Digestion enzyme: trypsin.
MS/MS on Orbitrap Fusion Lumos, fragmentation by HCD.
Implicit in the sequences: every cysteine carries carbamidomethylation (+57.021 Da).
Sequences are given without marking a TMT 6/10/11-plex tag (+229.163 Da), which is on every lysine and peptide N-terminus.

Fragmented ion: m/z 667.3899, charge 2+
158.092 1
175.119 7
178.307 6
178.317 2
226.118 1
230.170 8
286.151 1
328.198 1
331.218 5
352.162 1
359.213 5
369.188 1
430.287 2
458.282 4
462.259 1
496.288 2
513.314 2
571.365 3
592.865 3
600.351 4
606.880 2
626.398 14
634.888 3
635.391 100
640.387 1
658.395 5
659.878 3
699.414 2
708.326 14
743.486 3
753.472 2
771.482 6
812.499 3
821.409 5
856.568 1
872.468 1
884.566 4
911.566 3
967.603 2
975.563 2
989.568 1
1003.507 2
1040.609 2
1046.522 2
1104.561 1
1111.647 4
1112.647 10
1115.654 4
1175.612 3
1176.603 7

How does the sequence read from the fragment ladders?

The precursor's neutral mass is 1332.765 Da, given m/z 667.3899 and charge 2+.

With a proton (1.007) as the starting point, the b ladder from the N-terminus reads:
b1 359.213: +358.206 = E with the terminal +229.16
b2 458.282: +99.069 = V
b3 571.365: +113.083 = L/I
b4 658.395: +87.030 = S
b5 771.482: +113.087 = L/I
b6 884.566: +113.084 = L/I
From the final b ion to the whole peptide (MH+ minus water): 431.20 = a stretch of undetermined residues

Putting the steps together: EVLSLL[431.20]. This is not a full sequence. L is written for L/I.

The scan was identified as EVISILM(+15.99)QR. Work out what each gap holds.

431.20 Da is M(+15.99)QR, whose residues add up to 431.195.
Whole peptide: calculated 1332.764 Da, measured 1332.765.

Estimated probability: 0.99
Ions assigned: 158.09 = y1-NH3, 175.12 = y1, 230.17 = whole tag, 286.15 = y2-NH3, 331.22 = a1, 359.21 = b1, 430.29 = a2, 458.28 = b2, 571.37 = b3, 635.39 = precursor-CH4SO^2, 640.39 = b4-H2O, 658.40 = b4, 699.41 = y6-CH4SO, 743.49 = a5, 753.47 = b5-H2O, 771.48 = b5, 812.50 = y7-CH4SO, 856.57 = a6, 884.57 = b6, 911.57 = y8-CH4SO, 967.60 = b7-CH4SO, 975.56 = y8
Another precursor seems to contribute: TMMDLPAGLR (2+, m/z 667.36): 462.26 = b2, 513.31 = y5, 626.40 = y6, 708.33 = b4, 821.41 = b5, 872.47 = y8, 1003.51 = y9, 1046.52 = b8